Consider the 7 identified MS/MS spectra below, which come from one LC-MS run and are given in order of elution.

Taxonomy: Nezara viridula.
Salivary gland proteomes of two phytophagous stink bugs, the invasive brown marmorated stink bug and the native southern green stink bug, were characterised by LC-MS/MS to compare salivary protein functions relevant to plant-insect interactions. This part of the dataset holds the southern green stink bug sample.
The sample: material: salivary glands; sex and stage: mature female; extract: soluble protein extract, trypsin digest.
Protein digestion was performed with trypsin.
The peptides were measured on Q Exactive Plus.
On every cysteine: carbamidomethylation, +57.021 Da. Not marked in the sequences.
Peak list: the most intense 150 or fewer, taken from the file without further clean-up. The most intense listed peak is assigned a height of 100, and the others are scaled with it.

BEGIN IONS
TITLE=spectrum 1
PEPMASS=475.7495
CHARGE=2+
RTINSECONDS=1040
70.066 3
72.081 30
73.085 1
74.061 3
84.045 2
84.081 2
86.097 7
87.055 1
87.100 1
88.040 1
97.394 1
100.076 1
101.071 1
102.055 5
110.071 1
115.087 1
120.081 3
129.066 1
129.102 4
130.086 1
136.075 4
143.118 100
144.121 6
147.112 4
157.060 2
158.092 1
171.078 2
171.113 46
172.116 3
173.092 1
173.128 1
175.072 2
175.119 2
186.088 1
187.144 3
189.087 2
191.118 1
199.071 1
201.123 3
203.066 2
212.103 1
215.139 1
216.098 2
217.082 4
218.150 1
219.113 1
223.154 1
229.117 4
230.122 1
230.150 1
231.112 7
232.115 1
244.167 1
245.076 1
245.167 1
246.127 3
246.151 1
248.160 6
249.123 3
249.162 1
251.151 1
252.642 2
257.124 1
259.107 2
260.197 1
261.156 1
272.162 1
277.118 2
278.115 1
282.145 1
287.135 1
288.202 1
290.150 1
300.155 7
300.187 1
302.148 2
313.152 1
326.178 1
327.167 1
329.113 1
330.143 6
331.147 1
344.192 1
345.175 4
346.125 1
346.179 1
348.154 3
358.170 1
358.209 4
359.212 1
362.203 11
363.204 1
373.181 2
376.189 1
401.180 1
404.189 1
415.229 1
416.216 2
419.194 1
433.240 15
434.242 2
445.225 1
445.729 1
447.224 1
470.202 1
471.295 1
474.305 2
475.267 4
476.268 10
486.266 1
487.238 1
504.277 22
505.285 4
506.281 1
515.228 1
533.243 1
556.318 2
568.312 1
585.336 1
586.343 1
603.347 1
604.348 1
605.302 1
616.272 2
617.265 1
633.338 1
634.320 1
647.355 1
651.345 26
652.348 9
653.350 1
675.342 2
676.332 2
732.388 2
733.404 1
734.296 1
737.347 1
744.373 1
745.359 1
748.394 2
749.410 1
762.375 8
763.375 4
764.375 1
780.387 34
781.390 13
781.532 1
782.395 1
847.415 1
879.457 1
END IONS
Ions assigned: 72.081 is immonium V; 73.085 is immonium V M+1; 74.061 is immonium T; 84.045 is immonium E-H2O; 84.081 is immonium K-NH3; 87.055 is immonium N; 102.055 is immonium E; 120.081 is immonium F; 129.102 is y1-H2O; 130.086 is y1-NH3; 143.118 is a2; 144.121 is a2 M+1; 147.112 is y1; 158.092 is int AN-CO; 171.113 is b2; 172.116 is b2 M+1; 186.088 is int AN; 191.118 is int FA-CO; 201.123 is int VE-CO; 216.098 is int NT; 219.113 is int FA; 229.117 is int VE; 230.122 is int VE M+1; 230.150 is y2-H2O; 248.160 is y2; 249.123 is int EF-CO; 249.162 is y2 M+1; 252.642 is y5²⁺; 257.124 is int AAN; 259.107 is int EF-H2O; 272.162 is a3; 277.118 is int EF; 282.145 is b3-H2O; 287.135 is int ANT; 290.150 is int FAA; 300.155 is b3; 326.178 is y6²⁺; 330.143 is int EFA-H2O; 331.147 is int EFA-H2O M+1; 344.192 is y3-H2O; 345.175 is y3-NH3; 346.179 is y3-NH3 M+1; 348.154 is int EFA; 358.170 is int AANT; 362.203 is y3; 363.204 is y3 M+1; 404.189 is int FAAN; 415.229 is y4-H2O; 416.216 is y4-NH3; 419.194 is int EFAA; 433.240 is y4; 434.242 is y4 M+1; 447.224 is b4; 486.266 is y5-H2O; 504.277 is y5; 505.285 is y5 M+1; 633.338 is y6-H2O; 634.320 is y6-NH3; 651.345 is y6; 652.348 is y6 M+1; 653.350 is y6 M+2; 762.375 is y7-H2O; 763.375 is y7-H2O M+1; 764.375 is y7-H2O M+2; 780.387 is y7; 781.390 is y7 M+1; 782.395 is y7 M+2; 879.457 is y8
First choice: AVEFAANTK (99%)
Chemical formula: C42H67N11O14
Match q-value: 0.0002
Protein match: transketolase (NEZAVI_LOCUS4462, A0A9P0EC84)
Species: Nezara viridula
Probable second peptide in the scan: SDYNLPNK (2+, m/z 475.73): 203.066 is b2; 261.156 is y2; 358.209 is y3; 471.295 is y4; 585.336 is y5; 748.394 is y6

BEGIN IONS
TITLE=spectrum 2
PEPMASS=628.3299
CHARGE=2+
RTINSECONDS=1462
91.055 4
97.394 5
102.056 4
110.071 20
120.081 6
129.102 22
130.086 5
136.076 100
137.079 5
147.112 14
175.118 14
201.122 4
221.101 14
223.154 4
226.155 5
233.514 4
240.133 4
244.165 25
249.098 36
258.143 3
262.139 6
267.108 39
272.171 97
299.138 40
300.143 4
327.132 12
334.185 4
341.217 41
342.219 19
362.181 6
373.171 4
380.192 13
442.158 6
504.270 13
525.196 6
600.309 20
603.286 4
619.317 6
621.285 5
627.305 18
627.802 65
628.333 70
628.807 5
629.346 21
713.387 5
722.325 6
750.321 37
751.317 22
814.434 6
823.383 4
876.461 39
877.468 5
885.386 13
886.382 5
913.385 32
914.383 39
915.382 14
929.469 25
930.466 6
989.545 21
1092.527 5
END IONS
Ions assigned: 102.056 is a1; 110.071 is immonium H; 129.102 is y1-H2O; 130.086 is y1-NH3; 147.112 is y1; 249.098 is b2-H2O; 262.139 is y2; 267.108 is b2; 362.181 is b3-H2O; 373.171 is y3-H2O; 380.192 is b3; 504.270 is y4; 619.317 is parent-H2O²⁺; 876.461 is y8; 877.468 is y8 M+1; 989.545 is y9
First choice: EHISTALLEDK (99%)
Chemical formula: C54H90N14O20
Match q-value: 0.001
Protein match: TROVE domain-containing protein (NEZAVI_LOCUS11383, A0A9P0HHF6)
Species: Nezara viridula
Probable second peptide in the scan: YYDTIVNDPR (2+, m/z 628.30): 175.118 is y1; 272.171 is y2; 327.132 is b2; 442.158 is b3; 600.309 is y5; 713.387 is y6; 814.434 is y7; 929.469 is y8; 1092.527 is y9

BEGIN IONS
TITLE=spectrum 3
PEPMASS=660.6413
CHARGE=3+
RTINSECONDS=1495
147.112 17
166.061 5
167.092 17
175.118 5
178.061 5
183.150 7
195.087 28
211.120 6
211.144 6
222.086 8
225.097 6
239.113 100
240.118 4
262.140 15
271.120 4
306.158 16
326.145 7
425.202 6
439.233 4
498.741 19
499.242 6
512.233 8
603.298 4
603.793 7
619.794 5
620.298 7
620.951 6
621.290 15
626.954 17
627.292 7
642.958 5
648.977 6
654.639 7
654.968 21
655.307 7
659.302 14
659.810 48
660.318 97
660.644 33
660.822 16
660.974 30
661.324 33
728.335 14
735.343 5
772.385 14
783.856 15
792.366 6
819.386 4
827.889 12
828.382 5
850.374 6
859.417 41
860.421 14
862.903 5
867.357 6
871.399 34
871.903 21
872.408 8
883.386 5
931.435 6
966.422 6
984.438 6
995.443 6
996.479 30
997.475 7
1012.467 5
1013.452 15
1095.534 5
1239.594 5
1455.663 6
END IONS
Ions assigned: 147.112 is y1; 211.120 is a2; 225.097 is int HS; 239.113 is b2; 240.118 is b2 M+1; 262.140 is y2; 326.145 is b3; 425.202 is y3; 498.741 is y8²⁺; 499.242 is y8²⁺ M+1; 512.233 is y4; 620.298 is y11²⁺; 626.954 is y17³⁺; 627.292 is y17³⁺ M+1; 654.639 is parent-H2O³⁺; 654.968 is parent-NH3³⁺; 655.307 is parent-NH3³⁺ M+1; 728.335 is y13²⁺; 772.385 is y6; 783.856 is y14-NH3²⁺; 792.366 is y14²⁺; 819.386 is y15-NH3²⁺; 827.889 is y15²⁺; 859.417 is y7; 860.421 is y7 M+1; 862.903 is y16-NH3²⁺; 867.357 is b9-H2O; 871.399 is y16²⁺; 871.903 is y16²⁺ M+1; 872.408 is y16²⁺ M+2; 966.422 is b10-H2O; 984.438 is b10; 996.479 is y8; 997.475 is y8 M+1; 1095.534 is y9; 1239.594 is y11; 1455.663 is y13
First choice: THSAQSEGSVHSLFSYDK (99%)
Chemical formula: C85H126N24O31
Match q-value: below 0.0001
Protein match: Inosine-5'-monophosphate dehydrogenase (NEZAVI_LOCUS9693, A0A9P0HED6)
Species: Nezara viridula

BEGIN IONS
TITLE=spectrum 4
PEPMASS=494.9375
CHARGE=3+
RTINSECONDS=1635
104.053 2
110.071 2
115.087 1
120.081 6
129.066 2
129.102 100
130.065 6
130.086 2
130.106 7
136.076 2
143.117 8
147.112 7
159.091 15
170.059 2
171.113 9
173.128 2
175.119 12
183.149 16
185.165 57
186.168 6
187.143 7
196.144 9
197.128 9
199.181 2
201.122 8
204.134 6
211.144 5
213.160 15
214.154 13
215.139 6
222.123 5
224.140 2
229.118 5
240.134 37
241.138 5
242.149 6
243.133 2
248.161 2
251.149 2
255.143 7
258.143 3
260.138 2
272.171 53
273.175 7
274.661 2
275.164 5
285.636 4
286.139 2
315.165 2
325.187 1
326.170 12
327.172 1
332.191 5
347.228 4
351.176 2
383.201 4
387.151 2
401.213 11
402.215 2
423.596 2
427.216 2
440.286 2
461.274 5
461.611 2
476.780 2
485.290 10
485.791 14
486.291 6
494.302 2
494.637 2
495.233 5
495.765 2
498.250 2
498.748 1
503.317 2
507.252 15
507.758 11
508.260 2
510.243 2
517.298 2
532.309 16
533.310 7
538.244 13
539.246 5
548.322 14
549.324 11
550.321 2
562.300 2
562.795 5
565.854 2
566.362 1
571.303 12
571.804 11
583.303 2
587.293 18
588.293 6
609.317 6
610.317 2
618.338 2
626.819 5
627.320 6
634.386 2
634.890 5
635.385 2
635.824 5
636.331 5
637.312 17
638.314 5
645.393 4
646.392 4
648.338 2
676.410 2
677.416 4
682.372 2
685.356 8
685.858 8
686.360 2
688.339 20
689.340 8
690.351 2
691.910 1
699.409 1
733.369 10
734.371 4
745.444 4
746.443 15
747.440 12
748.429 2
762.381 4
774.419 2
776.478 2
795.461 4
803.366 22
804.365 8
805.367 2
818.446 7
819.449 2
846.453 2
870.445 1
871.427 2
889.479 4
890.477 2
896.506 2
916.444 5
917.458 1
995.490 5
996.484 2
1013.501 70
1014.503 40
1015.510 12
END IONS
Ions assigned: 159.091 is immonium W; 175.119 is y1; 183.149 is int PI-CO; 185.165 is a2; 186.168 is a2 M+1; 201.122 is int VE-CO; 211.144 is int PI; 213.160 is b2; 229.118 is int VE; 240.134 is int EK-H2O; 241.138 is int EK-H2O M+1; 255.143 is y2-NH3; 258.143 is int EK; 272.171 is y2; 273.175 is y2 M+1; 285.636 is y4-NH3²⁺; 286.139 is y4-NH3²⁺ M+1; 326.170 is int PID; 327.172 is int PID M+1; 383.201 is y3-H2O; 401.213 is y3; 402.215 is y3 M+1; 427.216 is int PIDT; 498.250 is y8-H2O²⁺; 498.748 is y8-H2O²⁺ M+1; 507.252 is y8²⁺; 507.758 is y8²⁺ M+1; 508.260 is y8²⁺ M+2; 550.321 is b5-NH3; 562.300 is y9-H2O²⁺; 562.795 is y9-NH3²⁺; 571.303 is y9²⁺; 571.804 is y9²⁺ M+1; 587.293 is y4; 588.293 is y4 M+1; 626.819 is y10-H2O²⁺; 627.320 is y10-H2O²⁺ M+1; 635.824 is y10²⁺; 636.331 is y10²⁺ M+1; 685.356 is y11²⁺; 685.858 is y11²⁺ M+1; 686.360 is y11²⁺ M+2; 688.339 is y5; 689.340 is y5 M+1; 795.461 is b7; 803.366 is y6; 804.365 is y6 M+1; 805.367 is y6 M+2; 896.506 is b8; 916.444 is y7; 995.490 is y8-H2O; 1013.501 is y8; 1014.503 is y8 M+1; 1015.510 is y8 M+2
First choice: IVEKPIDTWEPR (99%)
Chemical formula: C68H107N17O20
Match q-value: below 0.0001
Protein match: TOG domain-containing protein (NEZAVI_LOCUS11281, A0A9P0HI52)
Species: Nezara viridula

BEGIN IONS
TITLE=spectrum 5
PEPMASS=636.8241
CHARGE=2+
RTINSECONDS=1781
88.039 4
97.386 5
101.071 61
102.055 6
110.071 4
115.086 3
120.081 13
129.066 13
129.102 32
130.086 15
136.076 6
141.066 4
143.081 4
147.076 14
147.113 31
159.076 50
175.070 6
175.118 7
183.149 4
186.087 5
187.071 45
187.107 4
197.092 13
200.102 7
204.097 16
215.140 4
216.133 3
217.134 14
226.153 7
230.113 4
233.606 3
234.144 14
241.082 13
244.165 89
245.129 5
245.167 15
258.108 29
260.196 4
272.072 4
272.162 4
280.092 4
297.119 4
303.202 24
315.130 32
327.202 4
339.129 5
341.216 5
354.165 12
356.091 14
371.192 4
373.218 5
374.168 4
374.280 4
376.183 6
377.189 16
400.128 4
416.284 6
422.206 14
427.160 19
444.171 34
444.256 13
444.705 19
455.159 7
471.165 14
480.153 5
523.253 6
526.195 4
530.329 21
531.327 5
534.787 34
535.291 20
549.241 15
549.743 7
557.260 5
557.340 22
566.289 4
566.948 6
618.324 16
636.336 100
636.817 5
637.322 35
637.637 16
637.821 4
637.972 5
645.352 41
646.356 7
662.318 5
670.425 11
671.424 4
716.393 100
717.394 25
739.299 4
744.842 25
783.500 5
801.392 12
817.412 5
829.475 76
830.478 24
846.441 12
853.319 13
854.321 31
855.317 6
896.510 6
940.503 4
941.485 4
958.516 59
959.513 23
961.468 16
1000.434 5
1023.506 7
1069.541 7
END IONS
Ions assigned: 88.039 is a1; 101.071 is immonium Q; 102.055 is immonium E; 129.102 is y1-H2O; 130.086 is y1-NH3; 147.113 is y1; 159.076 is a2; 187.071 is b2; 200.102 is int AQ; 230.113 is int QE-CO; 258.108 is int QE; 297.119 is b3-H2O; 303.202 is y3; 315.130 is b3; 371.192 is int QEL; 416.284 is y4; 444.171 is b4; 530.329 is y5; 534.787 is y10-H2O²⁺; 535.291 is y10-H2O²⁺ M+1; 557.260 is b5; 645.352 is y6; 646.356 is y6 M+1; 716.393 is y7; 717.394 is y7 M+1; 829.475 is y8; 830.478 is y8 M+1; 940.503 is y9-H2O; 941.485 is y9-NH3; 958.516 is y9; 959.513 is y9 M+1; 1069.541 is y10-NH3
First choice: DAQELADNLGVK (99%)
Chemical formula: C53H89N15O21
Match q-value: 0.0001
Protein match: Translation initiation factor IF- 2 domain-containing protein (NEZAVI_LOCUS9802, A0A9P0HEP9)
Species: Nezara viridula
Probable second peptide in the scan: ECQALILAPTR (2+, m/z 636.34): 175.118 is y1; 373.218 is y3; 444.256 is y4; 557.340 is y5; 670.425 is y6

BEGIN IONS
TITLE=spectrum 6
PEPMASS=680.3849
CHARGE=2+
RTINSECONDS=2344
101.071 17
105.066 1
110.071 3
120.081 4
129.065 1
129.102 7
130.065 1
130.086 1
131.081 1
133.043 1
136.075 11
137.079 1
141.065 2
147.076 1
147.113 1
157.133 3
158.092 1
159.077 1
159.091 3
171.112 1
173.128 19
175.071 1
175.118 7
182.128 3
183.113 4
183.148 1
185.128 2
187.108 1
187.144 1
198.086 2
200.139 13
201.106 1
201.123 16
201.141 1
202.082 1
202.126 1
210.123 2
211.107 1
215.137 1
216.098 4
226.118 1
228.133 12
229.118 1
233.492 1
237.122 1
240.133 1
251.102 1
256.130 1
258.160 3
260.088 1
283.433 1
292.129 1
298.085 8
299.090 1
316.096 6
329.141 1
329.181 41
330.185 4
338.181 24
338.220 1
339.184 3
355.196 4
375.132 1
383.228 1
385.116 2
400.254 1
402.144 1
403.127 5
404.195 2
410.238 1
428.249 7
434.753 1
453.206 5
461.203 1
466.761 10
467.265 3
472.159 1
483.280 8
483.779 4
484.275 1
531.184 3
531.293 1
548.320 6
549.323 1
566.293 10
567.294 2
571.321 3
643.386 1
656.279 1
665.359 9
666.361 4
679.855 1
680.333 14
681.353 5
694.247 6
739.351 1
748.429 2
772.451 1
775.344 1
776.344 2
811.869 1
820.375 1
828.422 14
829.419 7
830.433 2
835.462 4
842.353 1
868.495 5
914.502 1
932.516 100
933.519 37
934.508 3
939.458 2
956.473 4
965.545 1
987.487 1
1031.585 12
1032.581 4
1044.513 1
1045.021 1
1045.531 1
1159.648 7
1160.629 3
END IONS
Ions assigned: 101.071 is immonium Q; 136.075 is immonium Y; 137.079 is immonium Y M+1; 147.076 is int SS-CO; 158.092 is y1-NH3; 173.128 is a2; 175.071 is int SS; 175.118 is y1; 183.113 is b2-H2O; 200.139 is int VQ-CO; 201.123 is b2; 201.141 is int VQ-CO M+1; 202.126 is b2 M+1; 228.133 is int VQ; 329.181 is b3; 330.185 is b3 M+1; 400.254 is a4; 410.238 is b4-H2O; 428.249 is b4; 466.761 is y8²⁺; 467.265 is y8²⁺ M+1; 531.293 is y4-NH3; 548.320 is y4; 549.323 is y4 M+1; 571.321 is y10-H2O²⁺; 748.429 is y6; 835.462 is y7; 914.502 is y8-H2O; 932.516 is y8; 933.519 is y8 M+1; 1031.585 is y9; 1032.581 is y9 M+1; 1159.648 is y10
First choice: TVQVPSSLPYLR (99%)
Chemical formula: C62H102N16O18
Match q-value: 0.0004
Protein match: 1-Cys peroxiredoxin (NEZAVI_LOCUS2586, A0A9P0H1N6)
Species: Nezara viridula

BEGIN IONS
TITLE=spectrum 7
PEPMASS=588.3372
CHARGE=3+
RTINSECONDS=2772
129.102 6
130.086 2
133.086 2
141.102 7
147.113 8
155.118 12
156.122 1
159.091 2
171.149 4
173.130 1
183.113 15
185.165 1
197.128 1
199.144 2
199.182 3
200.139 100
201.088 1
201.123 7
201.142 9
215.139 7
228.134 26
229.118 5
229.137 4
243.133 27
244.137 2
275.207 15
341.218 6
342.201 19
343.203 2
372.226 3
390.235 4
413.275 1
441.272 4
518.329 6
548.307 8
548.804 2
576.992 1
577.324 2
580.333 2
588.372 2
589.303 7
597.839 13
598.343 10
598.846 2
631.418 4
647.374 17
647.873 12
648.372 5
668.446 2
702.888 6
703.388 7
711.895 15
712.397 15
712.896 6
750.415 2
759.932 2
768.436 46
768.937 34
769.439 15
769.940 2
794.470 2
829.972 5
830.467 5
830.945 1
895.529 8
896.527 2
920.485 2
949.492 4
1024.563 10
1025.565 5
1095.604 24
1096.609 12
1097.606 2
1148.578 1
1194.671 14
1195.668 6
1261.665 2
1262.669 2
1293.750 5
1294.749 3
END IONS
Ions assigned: 129.102 is y1-H2O; 130.086 is y1-NH3; 147.113 is y1; 171.149 is int VV-CO; 199.144 is int VV; 200.139 is a2; 201.088 is int AE; 201.123 is int EV-CO; 201.142 is a2 M+1; 215.139 is int LE-CO; 228.134 is b2; 229.118 is int EV; 229.137 is b2 M+1; 243.133 is int LE; 244.137 is int LE M+1; 275.207 is y2; 341.218 is b3; 342.201 is int LEV; 343.203 is int LEV M+1; 372.226 is y3-H2O; 390.235 is y3; 441.272 is int LEVV; 518.329 is y4; 548.307 is y9²⁺; 548.804 is y9²⁺ M+1; 597.839 is y10²⁺; 598.343 is y10²⁺ M+1; 598.846 is y10²⁺ M+2; 631.418 is y5; 647.374 is y11²⁺; 647.873 is y11²⁺ M+1; 648.372 is y11²⁺ M+2; 702.888 is y12-H2O²⁺; 703.388 is y12-NH3²⁺; 711.895 is y12²⁺; 712.397 is y12²⁺ M+1; 712.896 is y12²⁺ M+2; 768.436 is y13²⁺; 768.937 is y13²⁺ M+1; 769.439 is y13²⁺ M+2; 769.940 is y13²⁺ M+3; 794.470 is y6; 895.529 is y7; 896.527 is y7 M+1; 1024.563 is y8; 1025.565 is y8 M+1; 1095.604 is y9; 1096.609 is y9 M+1; 1097.606 is y9 M+2; 1194.671 is y10; 1195.668 is y10 M+1; 1293.750 is y11; 1294.749 is y11 M+1
First choice: NILEVVAETYIKDKK (99%)
Chemical formula: C80H135N19O25
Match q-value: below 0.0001
Protein match: Neuropeptide (NEZAVI_LOCUS15864, A0A9P0HV58)
Species: Nezara viridula